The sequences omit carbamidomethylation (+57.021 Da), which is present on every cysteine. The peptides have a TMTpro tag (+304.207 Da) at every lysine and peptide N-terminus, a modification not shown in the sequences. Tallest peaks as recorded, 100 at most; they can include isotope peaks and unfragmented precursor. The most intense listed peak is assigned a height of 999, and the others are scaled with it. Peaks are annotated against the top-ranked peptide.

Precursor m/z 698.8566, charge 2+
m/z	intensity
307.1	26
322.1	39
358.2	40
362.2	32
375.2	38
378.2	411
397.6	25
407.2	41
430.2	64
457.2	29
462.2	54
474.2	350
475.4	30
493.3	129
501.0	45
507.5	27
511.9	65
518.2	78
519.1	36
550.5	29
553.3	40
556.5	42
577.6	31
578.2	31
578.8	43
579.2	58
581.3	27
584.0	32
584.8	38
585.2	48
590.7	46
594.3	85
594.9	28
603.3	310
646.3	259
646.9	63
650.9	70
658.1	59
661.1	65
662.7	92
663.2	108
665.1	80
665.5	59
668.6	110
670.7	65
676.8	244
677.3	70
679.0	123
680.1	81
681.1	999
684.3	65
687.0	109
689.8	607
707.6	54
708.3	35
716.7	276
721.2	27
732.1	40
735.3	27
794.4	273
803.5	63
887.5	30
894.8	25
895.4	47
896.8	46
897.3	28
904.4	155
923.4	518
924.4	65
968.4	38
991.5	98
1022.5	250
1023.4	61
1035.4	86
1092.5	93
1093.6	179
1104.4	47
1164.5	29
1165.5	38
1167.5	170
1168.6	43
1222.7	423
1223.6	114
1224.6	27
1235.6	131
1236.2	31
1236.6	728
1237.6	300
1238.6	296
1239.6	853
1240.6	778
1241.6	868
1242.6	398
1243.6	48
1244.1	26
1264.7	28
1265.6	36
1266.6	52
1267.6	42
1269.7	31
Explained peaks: {"375.2": "y3 +AER", "474.2": "y4 +V", "603.3": "y5 +E", "803.5": "y7 +AE", "904.4": "y8 +T", "1035.4": "y9 +M", "362.2": "b1 +G", "493.3": "b2 +M", "594.3": "b3 +T", "665.5": "b4 +A", "794.4": "b5 +E", "923.4": "b6 +E", "1022.5": "b7 +V", "1093.6": "b8 +A", "1222.7": "b9 +E", "887.5": "y8-NH3", "895.4": "a6", "689.8": "prec-H2O++", "924.4": "b6 iso1", "1023.4": "b7 iso1", "1223.6": "b9 iso1"}
Interpretation: GMTAEEVAER
Match confidence: confident, 99%
Elemental formula: C51[13C]7H98N14[15N]2O21S | Calculated monoisotopic mass: 1395.6989 Da | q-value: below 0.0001 | Observed mass: 1395.699 Da

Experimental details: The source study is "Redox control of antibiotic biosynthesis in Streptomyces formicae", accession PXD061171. Species: Streptomyces formicae. Proteins were cut into peptides with trypsin. Measured on Orbitrap Eclipse (CID). Fragment tolerance: 0.5 m/z.